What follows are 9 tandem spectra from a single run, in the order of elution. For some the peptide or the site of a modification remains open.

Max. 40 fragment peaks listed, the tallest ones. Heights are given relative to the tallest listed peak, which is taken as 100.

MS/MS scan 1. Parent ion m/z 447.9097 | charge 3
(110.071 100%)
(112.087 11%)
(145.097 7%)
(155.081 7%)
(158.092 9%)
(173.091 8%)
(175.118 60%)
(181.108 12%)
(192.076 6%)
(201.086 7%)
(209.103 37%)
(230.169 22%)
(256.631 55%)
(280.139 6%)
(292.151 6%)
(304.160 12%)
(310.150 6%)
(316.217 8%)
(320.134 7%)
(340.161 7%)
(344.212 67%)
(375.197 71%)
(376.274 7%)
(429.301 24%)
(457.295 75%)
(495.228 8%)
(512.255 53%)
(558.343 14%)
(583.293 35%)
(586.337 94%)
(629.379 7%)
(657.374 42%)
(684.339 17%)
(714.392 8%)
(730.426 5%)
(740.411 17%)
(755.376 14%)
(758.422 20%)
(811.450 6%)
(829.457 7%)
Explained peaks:
- y1 +R, 175.12
- y2 +E, 304.16
- y3 +A, 375.20
- y4 +H, 512.26
- y4(2+), 256.63
- y5 +A, 583.29
- y5(2+), 292.15
- y6 +T, 684.34
- y7 +A, 755.38
- b1 +(tmt)-N, 344.21
- b2 +L, 457.30
- b3 +E, 586.34
- b4 +A, 657.37
- b5 +T, 758.42
- b6 +A, 829.46
- y1-NH3, 158.09
- y4-NH3, 495.23
- b5-H2O, 740.41
- b6-H2O, 811.45
- a1, 316.22
- a2, 429.30
- a3, 558.34
- a4, 629.38
- a5, 730.43
- int. AT-CO, 145.10
- int. AT-H2O, 155.08
- int. AT, 173.09
- int. AH-CO, 181.11
- int. EA, 201.09
- int. AH, 209.10
- int. AHA, 280.14
- int. TAH, 310.15
- Imm-H, 110.07
- Imm-R-NH3, 112.09
- intact tag, 230.17
Call: (tmt)-NLEATAHAER picked at isotope +1
Posterior probability: 0.99
Bond coverage: 9 of 9

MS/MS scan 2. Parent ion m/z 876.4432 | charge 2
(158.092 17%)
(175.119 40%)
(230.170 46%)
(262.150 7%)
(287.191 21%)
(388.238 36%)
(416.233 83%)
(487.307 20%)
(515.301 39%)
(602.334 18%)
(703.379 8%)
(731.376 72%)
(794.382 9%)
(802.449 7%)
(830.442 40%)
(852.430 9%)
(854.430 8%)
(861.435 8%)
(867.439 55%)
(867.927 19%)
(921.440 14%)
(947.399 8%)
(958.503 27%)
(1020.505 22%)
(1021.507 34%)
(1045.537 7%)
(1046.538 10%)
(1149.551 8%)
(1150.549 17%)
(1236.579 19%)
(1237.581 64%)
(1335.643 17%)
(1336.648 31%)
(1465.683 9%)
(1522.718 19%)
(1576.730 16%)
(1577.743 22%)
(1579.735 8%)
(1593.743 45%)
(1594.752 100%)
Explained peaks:
- y1 +R, 175.12
- y2 +S, 262.15
- y8, 921.44
- y9 +V, 1020.51
- y10 +E, 1149.55
- y11 +S, 1236.58
- y12 +V, 1335.64
- b1 +(tmt)-G, 287.19
- b2 +E, 416.23
- b3 +V, 515.30
- b4 +S, 602.33
- b5 +E, 731.38
- b6 +V, 830.44
- b7 +Q, 958.50
- b8 +S, 1045.54
- y1-NH3, 158.09
- a2, 388.24
- a3, 487.31
- a5, 703.38
- a6, 802.45
- intact tag, 230.17
- y9 isotope, 1021.51
- b8 isotope, 1046.54
- y10 isotope, 1150.55
- y11 isotope, 1237.58
- y12 isotope, 1336.65
Call: (tmt)-GEVSEVQSSTQQSR picked at isotope +1
Posterior probability: 0.99
Bond coverage: 10 of 13

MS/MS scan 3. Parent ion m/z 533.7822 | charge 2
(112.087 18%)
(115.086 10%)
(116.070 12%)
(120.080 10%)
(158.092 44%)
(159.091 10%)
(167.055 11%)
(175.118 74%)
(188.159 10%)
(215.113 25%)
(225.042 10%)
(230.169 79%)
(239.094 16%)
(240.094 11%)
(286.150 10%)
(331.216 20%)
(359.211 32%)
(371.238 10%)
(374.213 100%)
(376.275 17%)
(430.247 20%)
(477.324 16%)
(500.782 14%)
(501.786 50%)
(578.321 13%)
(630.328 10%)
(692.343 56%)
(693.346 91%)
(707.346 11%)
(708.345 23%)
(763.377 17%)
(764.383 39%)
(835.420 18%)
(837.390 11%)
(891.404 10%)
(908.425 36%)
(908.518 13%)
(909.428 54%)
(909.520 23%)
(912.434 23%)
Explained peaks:
- y1 +R, 175.12
- y4 +AAG, 374.21
- y7 +AFD, 707.35
- b1 +(tmt)-E, 359.21
- b2 +A, 430.25
- b4 +FD, 692.34
- b5 +A, 763.38
- y1-NH3, 158.09
- y2-NH3, 215.11
- y3-NH3, 286.15
- a1, 331.22
- Imm-R-NH3, 112.09
- Imm-F, 120.08
- intact tag, 230.17
- b4 isotope, 693.35
- y7 isotope, 708.35
- b5 isotope, 764.38
Call: (tmt)-EAFDAAGR picked at isotope +1
Posterior probability: 0.98
Bond coverage: 5 of 7

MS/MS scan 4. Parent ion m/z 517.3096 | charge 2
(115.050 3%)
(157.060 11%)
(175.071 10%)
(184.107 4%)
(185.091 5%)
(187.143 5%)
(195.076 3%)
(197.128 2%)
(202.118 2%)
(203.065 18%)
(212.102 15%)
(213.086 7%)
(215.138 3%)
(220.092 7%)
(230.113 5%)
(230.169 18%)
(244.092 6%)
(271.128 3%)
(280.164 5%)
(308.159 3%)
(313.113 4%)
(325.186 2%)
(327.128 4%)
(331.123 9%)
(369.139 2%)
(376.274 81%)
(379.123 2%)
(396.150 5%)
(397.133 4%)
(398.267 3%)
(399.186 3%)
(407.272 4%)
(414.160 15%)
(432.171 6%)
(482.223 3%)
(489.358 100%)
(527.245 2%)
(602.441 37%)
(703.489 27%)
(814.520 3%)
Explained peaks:
- y1 +K(tmt), 376.27
- y2 +L, 489.36
- y3 +L, 602.44
- y4 +T, 703.49
- b2 +SD, 203.07
- b3 +Q, 331.12
- b4 +T, 432.17
- y5-NH3, 814.52
- y5-H2O(2+), 407.27
- b3-H2O, 313.11
- b4-H2O, 414.16
- b5-H2O, 527.25
- a2, 175.07
- int. TL-CO, 187.14
- int. TL-H2O, 197.13
- int. QT-CO, 202.12
- int. QT-H2O, 212.10
- int. TL, 215.14
- int. QT, 230.11
- int. DQ, 244.09
- intact tag, 230.17
Call: SDQTLLK(tmt)
Posterior probability: 0.99
Error: +2.7 ppm | Bond coverage: 5 of 6

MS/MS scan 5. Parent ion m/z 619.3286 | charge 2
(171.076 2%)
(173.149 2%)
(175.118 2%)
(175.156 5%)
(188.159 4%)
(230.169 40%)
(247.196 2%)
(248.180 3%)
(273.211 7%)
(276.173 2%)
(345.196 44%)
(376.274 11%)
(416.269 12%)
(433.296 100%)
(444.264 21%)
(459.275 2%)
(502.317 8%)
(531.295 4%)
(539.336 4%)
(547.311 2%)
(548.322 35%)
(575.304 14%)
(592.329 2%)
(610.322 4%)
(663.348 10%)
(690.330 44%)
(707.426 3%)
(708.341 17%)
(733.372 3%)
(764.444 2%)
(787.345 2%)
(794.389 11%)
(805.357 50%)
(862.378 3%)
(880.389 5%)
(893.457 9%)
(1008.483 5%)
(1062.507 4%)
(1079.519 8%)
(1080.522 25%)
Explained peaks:
- y1 +K(tmt), 376.27
- y2 +G, 433.30
- y3 +N(deam), 548.32
- y4 +D, 663.35
- y5 +M, 794.39
- y6 +V, 893.46
- b1 +(tmt)-D, 345.20
- b2 +V, 444.26
- b3 +M, 575.30
- b4 +D, 690.33
- b5 +N(deam), 805.36
- b6 +G, 862.38
- y3-NH3, 531.30
- b5-H2O, 787.35
- a2, 416.27
- a3, 547.31
- p-H2O(2+), 610.32
- intact tag, 230.17
Call: (tmt)-DVMDN(deam)GK(tmt)
Posterior probability: 0.99
Error: +0.1 ppm | Bond coverage: 6 of 6

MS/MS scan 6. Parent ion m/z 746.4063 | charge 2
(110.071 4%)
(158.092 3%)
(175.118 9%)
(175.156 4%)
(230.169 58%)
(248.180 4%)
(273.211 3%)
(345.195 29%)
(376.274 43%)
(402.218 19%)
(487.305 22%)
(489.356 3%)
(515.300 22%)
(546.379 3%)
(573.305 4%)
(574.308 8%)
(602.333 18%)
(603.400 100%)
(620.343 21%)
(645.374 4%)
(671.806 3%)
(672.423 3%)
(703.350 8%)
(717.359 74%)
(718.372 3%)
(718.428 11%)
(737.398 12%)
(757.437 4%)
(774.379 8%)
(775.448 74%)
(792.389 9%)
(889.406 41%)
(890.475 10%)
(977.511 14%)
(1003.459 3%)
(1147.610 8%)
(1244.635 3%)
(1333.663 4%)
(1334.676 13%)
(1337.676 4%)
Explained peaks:
- y1 +K(tmt), 376.27
- y2 +L, 489.36
- y3 +G, 546.38
- y4 +G, 603.40
- y5 +N(deam), 718.43
- y6 +G, 775.45
- y7 +D, 890.48
- y8 +S, 977.51
- y10 +GI, 1147.61
- y10(2+), 574.31
- b1 +(tmt)-D, 345.20
- b2 +G, 402.22
- b3 +I, 515.30
- b4 +S, 602.33
- b5 +D, 717.36
- b6 +G, 774.38
- b7 +N(deam), 889.41
- a3, 487.31
- p-H2O(2+), 737.40
- intact tag, 230.17
Call: (tmt)-DGISDGN(deam)GGLK(tmt)
Posterior probability: 0.99
Error: -0.1 ppm | Bond coverage: 10 of 10

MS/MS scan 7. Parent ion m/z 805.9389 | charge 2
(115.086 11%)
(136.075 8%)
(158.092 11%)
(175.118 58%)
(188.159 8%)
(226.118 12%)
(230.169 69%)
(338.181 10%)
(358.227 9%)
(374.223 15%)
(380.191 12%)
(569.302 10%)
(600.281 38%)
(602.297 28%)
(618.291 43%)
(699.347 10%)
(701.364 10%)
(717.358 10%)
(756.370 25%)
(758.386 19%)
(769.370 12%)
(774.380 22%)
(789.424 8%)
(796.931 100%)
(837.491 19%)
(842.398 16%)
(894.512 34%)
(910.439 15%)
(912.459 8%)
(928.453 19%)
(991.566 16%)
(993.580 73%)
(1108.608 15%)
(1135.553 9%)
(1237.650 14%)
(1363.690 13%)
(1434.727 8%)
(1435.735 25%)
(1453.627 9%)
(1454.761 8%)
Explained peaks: no ion series assigned
Call: no confident match

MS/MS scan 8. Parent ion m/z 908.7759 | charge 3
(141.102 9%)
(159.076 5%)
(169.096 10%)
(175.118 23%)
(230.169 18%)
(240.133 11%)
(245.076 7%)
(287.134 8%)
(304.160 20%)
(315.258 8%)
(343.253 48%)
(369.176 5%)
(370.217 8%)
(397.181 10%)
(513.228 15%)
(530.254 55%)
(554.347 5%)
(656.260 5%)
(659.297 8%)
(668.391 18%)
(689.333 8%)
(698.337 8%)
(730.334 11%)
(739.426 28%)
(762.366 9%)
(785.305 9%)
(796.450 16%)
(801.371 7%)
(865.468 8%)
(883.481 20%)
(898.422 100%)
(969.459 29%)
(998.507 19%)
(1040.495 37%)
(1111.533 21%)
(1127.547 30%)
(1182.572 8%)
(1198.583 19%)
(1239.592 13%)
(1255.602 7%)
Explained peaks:
- y1 +R, 175.12
- y2 +E, 304.16
- y4 +PE, 530.25
- y5 +E, 659.30
- y6 +A, 730.33
- y7 +A, 801.37
- y8 +P, 898.42
- y9 +A, 969.46
- y10 +A, 1040.50
- y11 +A, 1111.53
- y12 +A, 1182.57
- y13 +G, 1239.59
- b1 +(tmt)-L, 343.25
- b4 +PGG, 554.35
- b6 +GG, 668.39
- b7 +A, 739.43
- b8 +G, 796.45
- b9 +S, 883.48
- b10 +D, 998.51
- b11 +E, 1127.55
- b12 +A, 1198.58
- b13 +G, 1255.60
- y2-NH3, 287.13
- y4-NH3, 513.23
- b9-H2O, 865.47
- a1, 315.26
- int. AP-CO, 141.10
- int. GT, 159.08
- int. AP, 169.10
- int. AAP, 240.13
- int. DE, 245.08
- int. PAAE, 369.18
- int. PGGGGA, 397.18
- intact tag, 230.17
Call: (tmt)-LPGGGGAGSDEAGTGAGAAAAPAAEPEER picked at isotope +1
Posterior probability: 0.99
Bond coverage: 22 of 28

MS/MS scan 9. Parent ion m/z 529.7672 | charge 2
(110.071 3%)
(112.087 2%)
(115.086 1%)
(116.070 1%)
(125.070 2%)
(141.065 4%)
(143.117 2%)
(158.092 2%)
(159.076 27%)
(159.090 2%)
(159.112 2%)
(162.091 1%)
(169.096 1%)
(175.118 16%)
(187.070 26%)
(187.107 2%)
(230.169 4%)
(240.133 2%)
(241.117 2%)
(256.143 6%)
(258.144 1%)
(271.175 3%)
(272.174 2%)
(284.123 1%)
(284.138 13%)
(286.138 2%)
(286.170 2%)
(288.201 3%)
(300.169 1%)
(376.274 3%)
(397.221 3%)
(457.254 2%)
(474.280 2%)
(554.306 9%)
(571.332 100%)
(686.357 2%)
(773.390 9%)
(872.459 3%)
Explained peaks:
- y1 +R, 175.12
- y2 +I, 288.20
- y3 +W, 474.28
- y4 +P, 571.33
- y4(2+), 286.17
- y5 +D, 686.36
- y6 +S, 773.39
- y7 +V, 872.46
- b2 +DA, 187.07
- b3 +V, 286.14
- y1-NH3, 158.09
- y2-NH3, 271.18
- y3-NH3, 457.25
- y4-NH3, 554.31
- a2, 159.08
- a3, 258.14
- int. VS-CO, 159.11
- int. VS-H2O, 169.10
- int. VS, 187.11
- int. PW-CO, 256.14
- int. WI-CO, 272.17
- int. PW, 284.14
- int. WI, 300.17
- int. PWI, 397.22
- Imm-R-NH3, 112.09
- Imm-W, 159.09
Call: DAVSDPWIR
Posterior probability: 0.99
Error: +0.6 ppm | Bond coverage: 7 of 8

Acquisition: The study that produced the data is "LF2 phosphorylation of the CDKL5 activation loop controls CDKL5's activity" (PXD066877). The biological material was derived from Chlamydomonas reinhardtii. Digestion was done with trypsin. MS2 fragmentation method: HCD.